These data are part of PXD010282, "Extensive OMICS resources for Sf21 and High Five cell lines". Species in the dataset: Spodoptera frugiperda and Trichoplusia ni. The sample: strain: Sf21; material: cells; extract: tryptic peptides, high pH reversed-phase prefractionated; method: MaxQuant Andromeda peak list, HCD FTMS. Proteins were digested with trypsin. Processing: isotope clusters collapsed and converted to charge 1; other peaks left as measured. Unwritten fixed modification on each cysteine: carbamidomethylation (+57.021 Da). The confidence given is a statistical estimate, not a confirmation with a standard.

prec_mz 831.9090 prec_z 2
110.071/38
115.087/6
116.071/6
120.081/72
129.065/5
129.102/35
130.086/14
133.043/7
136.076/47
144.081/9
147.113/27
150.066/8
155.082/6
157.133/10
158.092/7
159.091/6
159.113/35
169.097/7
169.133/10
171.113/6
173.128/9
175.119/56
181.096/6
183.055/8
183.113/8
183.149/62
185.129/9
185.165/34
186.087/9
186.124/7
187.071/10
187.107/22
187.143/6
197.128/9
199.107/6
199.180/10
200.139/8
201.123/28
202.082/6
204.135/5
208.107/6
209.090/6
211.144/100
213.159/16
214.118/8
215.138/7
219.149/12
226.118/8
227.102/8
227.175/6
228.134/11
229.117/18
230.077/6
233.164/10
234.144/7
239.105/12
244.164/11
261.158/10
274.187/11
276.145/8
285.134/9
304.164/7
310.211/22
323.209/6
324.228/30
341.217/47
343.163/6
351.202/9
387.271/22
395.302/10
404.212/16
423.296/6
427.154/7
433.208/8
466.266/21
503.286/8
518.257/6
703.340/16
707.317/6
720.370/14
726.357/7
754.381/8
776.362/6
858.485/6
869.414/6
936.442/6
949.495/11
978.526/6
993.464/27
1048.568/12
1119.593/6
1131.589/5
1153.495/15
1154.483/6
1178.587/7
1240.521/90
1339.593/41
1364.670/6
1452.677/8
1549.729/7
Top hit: LPLVSCGTDW(diox)DLVR - 90%
Chemical formula: C72H115N19O24S
Precursor mass error: -2.9 ppm
Bonds covered: 11 of 13
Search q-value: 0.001
Labelled peaks: 211.144: b2, 1240.521: y10, 183.149: a2, 175.119: y1, 1339.593: y11, 324.228: b3, 993.464: y8, 310.211: int(PLV), 387.271: y3, 703.340: y5-NH3, 1153.495: y9, 720.370: y5, 274.187: y2, 395.302: a4, 1452.677: y12, 1549.729: y13, 158.092: y1-NH3, 133.043: imm(C(cam)), 936.442: y7, 423.296: b4, 159.091: imm(W)